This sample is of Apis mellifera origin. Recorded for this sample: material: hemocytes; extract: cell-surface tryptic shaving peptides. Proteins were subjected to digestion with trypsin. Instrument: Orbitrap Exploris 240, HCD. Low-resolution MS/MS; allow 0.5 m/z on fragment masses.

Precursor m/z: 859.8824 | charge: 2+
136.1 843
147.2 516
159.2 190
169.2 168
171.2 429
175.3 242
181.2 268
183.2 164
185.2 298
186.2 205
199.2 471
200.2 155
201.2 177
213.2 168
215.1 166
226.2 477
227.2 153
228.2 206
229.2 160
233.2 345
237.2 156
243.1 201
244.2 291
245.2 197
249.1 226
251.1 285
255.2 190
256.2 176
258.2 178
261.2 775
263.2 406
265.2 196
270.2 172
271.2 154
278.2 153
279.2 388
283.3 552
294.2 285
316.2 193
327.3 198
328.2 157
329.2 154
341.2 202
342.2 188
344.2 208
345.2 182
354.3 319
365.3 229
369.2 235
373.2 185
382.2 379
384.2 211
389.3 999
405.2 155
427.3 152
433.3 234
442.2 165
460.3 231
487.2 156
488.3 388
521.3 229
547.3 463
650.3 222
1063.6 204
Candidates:
#1 YDETM(+15.99)GDIQEFINK: probable
Modified residues: oxidation on M5
Chemical formula: C74H111N17O28S
Calculated monoisotopic mass: 1717.7505 Da
Protein: Protein disulfide-isomerase (LOC409911, A0A7M7TFL1)
Residues: 218-231
Order not fixed by the main ion series: Y1-D2, E3-M5, G6-Q9, F11-I12
Annotation: 261.2 [y2], 147.2 [y1], 279.2 [b2], 244.2 [y2-NH3], 251.1 [a2], 521.3 [y4], 650.3 [y5], 1063.6 [y9], 243.1 [y2-H2O]